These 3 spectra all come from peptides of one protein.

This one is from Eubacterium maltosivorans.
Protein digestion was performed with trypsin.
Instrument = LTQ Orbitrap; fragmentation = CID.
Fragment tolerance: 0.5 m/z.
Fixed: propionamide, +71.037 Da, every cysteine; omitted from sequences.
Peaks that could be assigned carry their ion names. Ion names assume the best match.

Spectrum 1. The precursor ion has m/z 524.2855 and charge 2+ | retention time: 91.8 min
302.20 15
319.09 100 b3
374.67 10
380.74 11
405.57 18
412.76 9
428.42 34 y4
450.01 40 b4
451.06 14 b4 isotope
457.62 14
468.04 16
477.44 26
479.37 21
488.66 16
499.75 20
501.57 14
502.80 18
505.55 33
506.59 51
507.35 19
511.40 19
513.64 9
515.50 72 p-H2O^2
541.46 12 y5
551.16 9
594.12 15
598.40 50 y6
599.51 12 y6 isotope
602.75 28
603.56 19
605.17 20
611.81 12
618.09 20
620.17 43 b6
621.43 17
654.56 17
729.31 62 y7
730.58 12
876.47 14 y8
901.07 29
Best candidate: NGFMGIPIAK 0.99

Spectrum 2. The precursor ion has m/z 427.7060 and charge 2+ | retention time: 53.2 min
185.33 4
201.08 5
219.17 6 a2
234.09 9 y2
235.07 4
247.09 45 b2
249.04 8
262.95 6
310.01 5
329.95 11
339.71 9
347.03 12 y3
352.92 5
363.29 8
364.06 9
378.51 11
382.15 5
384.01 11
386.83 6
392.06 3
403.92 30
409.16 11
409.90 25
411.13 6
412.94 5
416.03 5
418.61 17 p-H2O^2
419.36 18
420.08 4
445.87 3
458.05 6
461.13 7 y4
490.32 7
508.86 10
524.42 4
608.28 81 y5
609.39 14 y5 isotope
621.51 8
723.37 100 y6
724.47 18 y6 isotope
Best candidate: MDFNLSK 0.99

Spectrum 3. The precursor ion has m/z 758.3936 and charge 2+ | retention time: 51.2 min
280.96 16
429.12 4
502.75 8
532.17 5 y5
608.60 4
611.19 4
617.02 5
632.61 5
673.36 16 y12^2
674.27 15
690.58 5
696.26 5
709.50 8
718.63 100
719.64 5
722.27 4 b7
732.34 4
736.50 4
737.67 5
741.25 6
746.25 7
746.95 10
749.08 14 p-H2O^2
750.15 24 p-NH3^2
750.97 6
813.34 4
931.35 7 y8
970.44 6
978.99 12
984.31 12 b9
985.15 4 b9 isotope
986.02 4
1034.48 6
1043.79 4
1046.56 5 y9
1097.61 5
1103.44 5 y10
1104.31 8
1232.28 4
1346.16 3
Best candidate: AVLEGDHYVLNGTK 0.99

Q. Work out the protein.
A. Acyl-CoA dehydrogenase (CPZ25_015210, A0A4P9CAK9).

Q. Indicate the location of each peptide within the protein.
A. MDFNLSK (1-7), NGFMGIPIAK (48-57), AVLEGDHYVLNGTK (141-154).

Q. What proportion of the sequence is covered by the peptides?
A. 8% coverage, from 31 of 379 residues.